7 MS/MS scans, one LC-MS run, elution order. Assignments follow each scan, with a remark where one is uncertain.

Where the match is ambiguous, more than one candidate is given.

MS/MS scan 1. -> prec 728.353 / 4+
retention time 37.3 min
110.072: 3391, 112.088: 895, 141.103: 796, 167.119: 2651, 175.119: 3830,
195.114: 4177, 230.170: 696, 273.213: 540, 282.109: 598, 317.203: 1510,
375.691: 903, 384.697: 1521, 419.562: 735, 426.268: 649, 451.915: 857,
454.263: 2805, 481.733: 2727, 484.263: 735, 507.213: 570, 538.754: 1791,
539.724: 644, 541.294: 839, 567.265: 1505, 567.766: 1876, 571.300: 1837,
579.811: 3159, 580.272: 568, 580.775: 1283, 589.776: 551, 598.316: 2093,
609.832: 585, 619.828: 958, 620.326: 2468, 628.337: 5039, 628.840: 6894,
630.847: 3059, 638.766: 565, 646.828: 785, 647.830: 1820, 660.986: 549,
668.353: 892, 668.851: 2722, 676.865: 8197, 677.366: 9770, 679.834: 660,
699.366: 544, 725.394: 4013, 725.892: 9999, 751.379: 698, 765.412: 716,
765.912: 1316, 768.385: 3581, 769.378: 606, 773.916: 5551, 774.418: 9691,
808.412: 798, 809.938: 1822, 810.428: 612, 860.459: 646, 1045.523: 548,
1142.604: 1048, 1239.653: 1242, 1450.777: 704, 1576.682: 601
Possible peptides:
1) (tmt)-SHSGTS(ph)PDNTAPPPPPPRPQPSHSR, secure, 98%
Taxon: Mus musculus; Order not shown by the fragments: S6-D8, N9-A11, P16-R18, P19-S24
What each peak is: 110.072 (immonium H); 112.088 (immonium R-NH3); 175.119 (y1+); 230.170 (whole tag); 317.203 (b1+); 384.697 (b6-H3PO4++); 426.268 (a2+); 454.263 (b2+); 539.724 (b8++); 541.294 (b3+); 571.300 (y10-NH3++); 579.811 (y10++); 598.316 (b4+); 619.828 (y11-NH3++); 628.337 (y11++); 628.840 (y11++ isotope); 668.353 (y12-NH3++); 676.865 (y12++); 677.366 (y12++ isotope); 699.366 (b5+); 725.394 (y13++); 768.385 (b6-H3PO4+); 773.916 (y14++); 774.418 (y14++ isotope); 808.412 (y7+)

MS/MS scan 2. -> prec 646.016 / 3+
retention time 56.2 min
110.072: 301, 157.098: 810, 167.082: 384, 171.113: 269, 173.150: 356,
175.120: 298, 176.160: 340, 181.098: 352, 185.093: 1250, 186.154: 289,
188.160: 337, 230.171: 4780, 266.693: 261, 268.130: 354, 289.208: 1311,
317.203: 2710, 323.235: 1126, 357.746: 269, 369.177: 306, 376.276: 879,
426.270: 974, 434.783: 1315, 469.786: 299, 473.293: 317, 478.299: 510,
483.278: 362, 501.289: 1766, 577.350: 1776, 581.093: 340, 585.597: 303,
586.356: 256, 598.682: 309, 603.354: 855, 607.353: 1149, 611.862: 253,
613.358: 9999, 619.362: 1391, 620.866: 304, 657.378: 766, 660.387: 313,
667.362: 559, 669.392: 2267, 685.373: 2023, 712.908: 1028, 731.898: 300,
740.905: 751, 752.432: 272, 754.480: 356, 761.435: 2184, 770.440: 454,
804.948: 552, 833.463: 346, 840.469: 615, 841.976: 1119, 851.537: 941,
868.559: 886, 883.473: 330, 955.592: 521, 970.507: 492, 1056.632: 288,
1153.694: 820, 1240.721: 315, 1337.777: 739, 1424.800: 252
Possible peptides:
1) (tmt)-SPSPSPTSPGS(ph)LRK(tmt), secure, 99%
Taxon: Mus musculus; Order not shown by the fragments: P2-S3, P4-S5, P6-T7, P9-S11
What each peak is: 157.098 (internal-PS-CO); 167.082 (internal-PS-H2O); 185.093 (internal-PS); 230.171 (whole tag); 266.693 (y2++); 289.208 (a1+); 317.203 (b1+); 323.235 (y3++); 357.746 (y4-H3PO4++); 369.177 (internal-PSPS); 376.276 (y1+); 434.783 (y6-H3PO4++); 473.293 (a3+); 478.299 (y7-H3PO4++); 483.278 (b3-H2O+); 501.289 (b3+); 577.350 (y9-H3PO4++); 613.358 (precursor-H3PO4+++); 620.866 (y10-H3PO4++); 657.378 (a5+); 667.362 (b5-H2O+); 669.392 (y11-H3PO4++); 685.373 (b5+); 712.908 (y12-H3PO4++); 731.898 (b13-H3PO4++); 761.435 (y13-H3PO4++); 868.559 (y6-H3PO4+); 883.473 (b7+); 955.592 (y7-H3PO4+); 970.507 (b8+); 1056.632 (y8-H3PO4+); 1153.694 (y9-H3PO4+); 1240.721 (y10-H3PO4+); 1337.777 (y11-H3PO4+); 1424.800 (y12-H3PO4+)

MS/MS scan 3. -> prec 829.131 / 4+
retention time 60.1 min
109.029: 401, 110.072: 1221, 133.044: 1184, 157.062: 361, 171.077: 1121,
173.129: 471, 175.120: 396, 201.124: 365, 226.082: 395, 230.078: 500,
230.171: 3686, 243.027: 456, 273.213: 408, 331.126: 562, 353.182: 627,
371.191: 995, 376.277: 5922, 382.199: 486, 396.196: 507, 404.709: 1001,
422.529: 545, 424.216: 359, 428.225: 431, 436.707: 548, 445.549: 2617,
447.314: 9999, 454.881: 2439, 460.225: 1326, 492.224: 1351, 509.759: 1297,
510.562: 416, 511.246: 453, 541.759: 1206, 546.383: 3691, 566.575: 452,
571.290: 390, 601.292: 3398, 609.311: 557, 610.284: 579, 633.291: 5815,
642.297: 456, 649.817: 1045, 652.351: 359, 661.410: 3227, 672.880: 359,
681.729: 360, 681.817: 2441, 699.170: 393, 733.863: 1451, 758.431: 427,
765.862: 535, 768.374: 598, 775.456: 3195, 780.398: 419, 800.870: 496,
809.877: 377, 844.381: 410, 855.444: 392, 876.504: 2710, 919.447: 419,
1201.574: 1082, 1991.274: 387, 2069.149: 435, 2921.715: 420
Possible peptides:
1) (tmt)-GM(ox)HM(ox)HQVGGS(ph)PPASSTSSC(cam)SLTNDVAK(tmt), probable, 90%
Taxon: Mus musculus; Order not shown by the fragments: G1-H3, M4-Q6, G8-L21
What each peak is: 110.072 (immonium H); 133.044 (immonium C(cam)); 173.129 (internal-SL-CO); 201.124 (internal-SL); 230.078 (internal-ND); 230.171 (whole tag); 331.126 (internal-TND); 353.182 (internal-PPAS); 376.277 (y1+); 447.314 (y2+); 492.224 (b6++); 541.759 (b7++); 546.383 (y3+); 571.290 (b3+); 633.291 (b10-H3PO4++); 661.410 (y4+); 681.817 (b11-H3PO4++); 758.431 (y5-NH3+); 765.862 (b13-H3PO4++); 775.456 (y5+); 876.504 (y6+); 919.447 (b6-CH4SO+)

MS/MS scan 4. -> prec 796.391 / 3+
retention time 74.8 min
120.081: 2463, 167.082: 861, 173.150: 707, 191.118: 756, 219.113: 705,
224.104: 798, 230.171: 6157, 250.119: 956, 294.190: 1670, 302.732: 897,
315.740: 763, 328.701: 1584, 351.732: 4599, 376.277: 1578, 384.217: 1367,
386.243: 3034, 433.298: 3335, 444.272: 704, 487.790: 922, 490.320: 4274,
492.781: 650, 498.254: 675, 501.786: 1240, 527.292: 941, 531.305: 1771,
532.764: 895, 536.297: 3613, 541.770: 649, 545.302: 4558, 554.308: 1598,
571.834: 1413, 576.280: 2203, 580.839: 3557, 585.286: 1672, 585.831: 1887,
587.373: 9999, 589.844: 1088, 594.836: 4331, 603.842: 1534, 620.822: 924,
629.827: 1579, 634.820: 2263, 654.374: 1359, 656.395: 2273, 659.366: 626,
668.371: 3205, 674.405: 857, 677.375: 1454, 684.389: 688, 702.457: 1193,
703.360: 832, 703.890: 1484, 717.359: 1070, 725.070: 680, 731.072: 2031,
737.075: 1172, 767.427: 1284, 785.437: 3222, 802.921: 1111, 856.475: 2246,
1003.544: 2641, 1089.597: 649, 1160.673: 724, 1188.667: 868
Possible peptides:
1) (tmt)-K(tmt)DS(ph)GSSSVFAES(ph)PGGK(tmt), uncertain, 55%
2) (tmt)-K(tmt)DSGSS(ph)SVFAES(ph)PGGK(tmt), outside chance, 30%
3) (tmt)-K(tmt)DSGS(ph)SSVFAES(ph)PGGK(tmt), outside chance, 10%
The fragments leave the site open.
Taxon: Mus musculus
What each peak is under the best match: 120.081 (immonium F); 191.118 (internal-FA-CO); 219.113 (internal-FA); 230.171 (whole tag); 294.190 (y4++); 328.701 (y5-H3PO4++); 351.732 (b2++); 376.277 (y1+); 386.243 (b3-H3PO4++); 433.298 (y2+); 490.320 (y3+); 498.254 (b5-H2O++); 501.786 (b6-H3PO4++); 541.770 (b6-H2O++); 545.302 (b7-H3PO4++); 585.286 (b7-H2O++); 587.373 (y4+); 594.836 (b8-H3PO4++); 634.820 (b8-H2O++); 656.395 (y5-H3PO4+); 668.371 (b9-H3PO4++); 702.457 (b2+); 703.890 (b10-H3PO4++); 717.359 (b9++); 785.437 (y6-H3PO4+); 856.475 (y7-H3PO4+); 1003.544 (y8-H3PO4+); 1089.597 (b7-H3PO4+); 1188.667 (b8-H3PO4+)

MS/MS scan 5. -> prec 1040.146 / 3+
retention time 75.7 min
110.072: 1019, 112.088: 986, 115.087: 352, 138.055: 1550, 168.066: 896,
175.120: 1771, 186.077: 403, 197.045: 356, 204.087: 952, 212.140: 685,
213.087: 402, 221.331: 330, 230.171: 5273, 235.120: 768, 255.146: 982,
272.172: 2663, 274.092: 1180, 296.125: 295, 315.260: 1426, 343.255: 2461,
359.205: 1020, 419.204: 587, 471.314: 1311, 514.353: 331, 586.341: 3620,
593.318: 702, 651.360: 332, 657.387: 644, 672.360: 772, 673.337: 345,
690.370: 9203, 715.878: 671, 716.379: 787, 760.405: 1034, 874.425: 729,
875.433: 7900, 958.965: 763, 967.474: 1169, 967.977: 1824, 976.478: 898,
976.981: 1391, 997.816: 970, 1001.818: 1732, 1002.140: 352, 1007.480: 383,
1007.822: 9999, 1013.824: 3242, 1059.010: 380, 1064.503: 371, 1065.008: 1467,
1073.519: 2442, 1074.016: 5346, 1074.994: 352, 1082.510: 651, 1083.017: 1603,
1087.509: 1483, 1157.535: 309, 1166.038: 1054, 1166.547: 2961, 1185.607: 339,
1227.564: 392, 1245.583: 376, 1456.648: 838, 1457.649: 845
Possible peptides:
1) (tmt)-LQDSSDPDTGSEEEVSSRLS(ph)PPHSPR, probable, 95%
Taxon: Mus musculus; Order not shown by the fragments: P7-D8, T9-G10, S11-R18, L19-S20, P22-H23
What each peak is: 110.072 (immonium H); 112.088 (immonium R-NH3); 175.120 (y1+); 213.087 (internal-DP); 230.171 (whole tag); 235.120 (internal-PH); 255.146 (y2-NH3+); 272.172 (y2+); 315.260 (a1+); 343.255 (b1+); 359.205 (y3+); 419.204 (internal-PPHS); 471.314 (b2+); 586.341 (b3+); 593.318 (y5+); 651.360 (y12-H3PO4++); 672.360 (y6-H2O+); 673.337 (y6-NH3+); 690.370 (y6+); 715.878 (y13-H3PO4++); 716.379 (y13-H3PO4++ isotope); 760.405 (b5+); 875.433 (b6+); 967.474 (y18-H3PO4++); 967.977 (y18-H3PO4++ isotope); 1007.480 (precursor-H3PO4+++); 1073.519 (y20-H3PO4++); 1074.016 (y20-H3PO4++ isotope); 1074.994 (b18++); 1087.509 (b8+); 1166.038 (b20-H3PO4++); 1227.564 (b10-H2O+); 1245.583 (b10+)

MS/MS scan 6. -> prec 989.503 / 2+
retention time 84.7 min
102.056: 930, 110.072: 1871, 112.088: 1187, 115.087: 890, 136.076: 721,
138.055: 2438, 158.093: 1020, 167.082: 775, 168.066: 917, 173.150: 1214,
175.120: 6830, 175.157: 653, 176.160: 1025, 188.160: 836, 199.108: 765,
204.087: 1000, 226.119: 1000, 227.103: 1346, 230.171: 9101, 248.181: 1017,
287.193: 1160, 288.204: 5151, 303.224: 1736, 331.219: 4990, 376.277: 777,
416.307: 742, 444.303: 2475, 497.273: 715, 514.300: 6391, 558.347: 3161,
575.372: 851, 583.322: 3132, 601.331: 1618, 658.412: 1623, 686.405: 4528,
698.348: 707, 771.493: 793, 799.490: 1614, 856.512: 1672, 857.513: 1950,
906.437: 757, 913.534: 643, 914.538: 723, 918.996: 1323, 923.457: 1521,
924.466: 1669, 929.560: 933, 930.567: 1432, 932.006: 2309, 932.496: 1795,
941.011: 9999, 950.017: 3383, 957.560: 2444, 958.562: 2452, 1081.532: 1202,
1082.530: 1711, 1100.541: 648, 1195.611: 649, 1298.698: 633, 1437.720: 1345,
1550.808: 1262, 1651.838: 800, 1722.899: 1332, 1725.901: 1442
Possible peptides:
1) (tmt)-TLNQLGTPQDS(ph)PELR, secure, 99%
Taxon: Mus musculus; Order not shown by the fragments: P8-S11, P12-E13
What each peak is: 102.056 (immonium E); 112.088 (immonium R-NH3); 158.093 (y1-NH3+); 175.120 (y1+); 199.108 (internal-TP); 226.119 (internal-PQ); 227.103 (internal-PE); 230.171 (whole tag); 288.204 (y2+); 303.224 (a1+); 331.219 (b1+); 416.307 (a2+); 444.303 (b2+); 497.273 (y4-NH3+); 514.300 (y4+); 558.347 (b3+); 583.322 (y5-H3PO4+); 658.412 (a4+); 686.405 (b4+); 698.348 (y6-H3PO4+); 771.493 (a5+); 799.490 (b5+); 856.512 (b6+); 923.457 (y8-H3PO4+); 924.466 (y8-H3PO4+ isotope); 929.560 (a7+); 957.560 (b7+); 958.562 (b7+ isotope); 1081.532 (y10-H3PO4+)

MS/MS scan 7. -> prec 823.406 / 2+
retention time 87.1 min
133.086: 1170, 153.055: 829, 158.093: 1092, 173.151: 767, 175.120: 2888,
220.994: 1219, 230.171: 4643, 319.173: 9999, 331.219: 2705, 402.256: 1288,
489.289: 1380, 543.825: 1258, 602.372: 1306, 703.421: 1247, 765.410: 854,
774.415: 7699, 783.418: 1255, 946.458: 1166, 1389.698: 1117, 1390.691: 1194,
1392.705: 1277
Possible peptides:
1) (tmt)-TASLTSAAS(ph)IDGSR, uncertain, 50%
2) (tmt)-TASLTS(ph)AASIDGSR, uncertain, 45%
The fragments leave the site open.
Taxon: Mus musculus
What each peak is under the best match: 158.093 (y1-NH3+); 175.120 (y1+); 230.171 (whole tag); 319.173 (y3+); 331.219 (b1+); 402.256 (b2+); 489.289 (b3+); 602.372 (b4+); 703.421 (b5+); 774.415 (precursor-H3PO4++); 946.458 (y10-H3PO4+)

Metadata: Sampled organism(s): Mus musculus. The sample: method: TMT labelled, phosphopeptide enrichment, LC-MS/MS. The digestion used trypsin. MS/MS fragmentation: HCD.